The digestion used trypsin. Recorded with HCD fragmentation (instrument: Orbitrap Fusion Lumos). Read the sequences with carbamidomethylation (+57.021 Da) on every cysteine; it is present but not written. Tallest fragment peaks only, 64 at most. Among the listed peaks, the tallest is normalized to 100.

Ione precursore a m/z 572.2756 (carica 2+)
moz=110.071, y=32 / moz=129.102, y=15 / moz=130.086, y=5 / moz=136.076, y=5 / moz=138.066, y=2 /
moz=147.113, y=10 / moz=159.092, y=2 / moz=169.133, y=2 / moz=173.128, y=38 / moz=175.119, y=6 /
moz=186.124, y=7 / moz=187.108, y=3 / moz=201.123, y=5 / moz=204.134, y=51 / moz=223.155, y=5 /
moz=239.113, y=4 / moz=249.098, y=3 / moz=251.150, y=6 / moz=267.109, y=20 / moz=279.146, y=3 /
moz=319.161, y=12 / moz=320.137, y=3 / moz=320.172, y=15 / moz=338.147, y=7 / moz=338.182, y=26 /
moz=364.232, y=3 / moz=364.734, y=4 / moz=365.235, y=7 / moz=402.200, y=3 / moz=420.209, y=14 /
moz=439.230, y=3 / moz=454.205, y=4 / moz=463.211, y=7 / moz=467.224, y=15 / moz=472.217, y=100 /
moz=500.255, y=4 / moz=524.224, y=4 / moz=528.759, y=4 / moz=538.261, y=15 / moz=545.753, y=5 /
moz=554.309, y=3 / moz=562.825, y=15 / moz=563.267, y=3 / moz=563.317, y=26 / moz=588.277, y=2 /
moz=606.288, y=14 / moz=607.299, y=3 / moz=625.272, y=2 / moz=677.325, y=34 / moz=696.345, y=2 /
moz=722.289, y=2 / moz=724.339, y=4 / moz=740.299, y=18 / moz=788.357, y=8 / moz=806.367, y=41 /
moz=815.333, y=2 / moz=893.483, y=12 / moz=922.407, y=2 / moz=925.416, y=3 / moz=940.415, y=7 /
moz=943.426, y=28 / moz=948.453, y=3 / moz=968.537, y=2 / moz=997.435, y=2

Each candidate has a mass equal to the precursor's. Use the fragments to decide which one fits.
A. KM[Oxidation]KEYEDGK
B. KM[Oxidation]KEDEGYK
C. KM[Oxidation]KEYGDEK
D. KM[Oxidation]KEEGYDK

KM[Oxidation]KEYEDGK (A). In terms of matched b and y ions, the counts are 7 for A, 3 for B, 4 for C and 3 for D.

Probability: 90%
Explained peaks: 129.102 (y1-H2O), 130.086 (y1-NH3), 136.076 (immonium Y), 147.113 (y1), 186.124 (y2-H2O), 187.108 (y2-NH3), 204.134 (y2), 319.161 (y3), 563.267 (precursor-H2O++), 696.345 (b5), 722.289 (y6-H2O), 740.299 (y6), 922.407 (b7-H2O), 940.415 (b7), 997.435 (b8)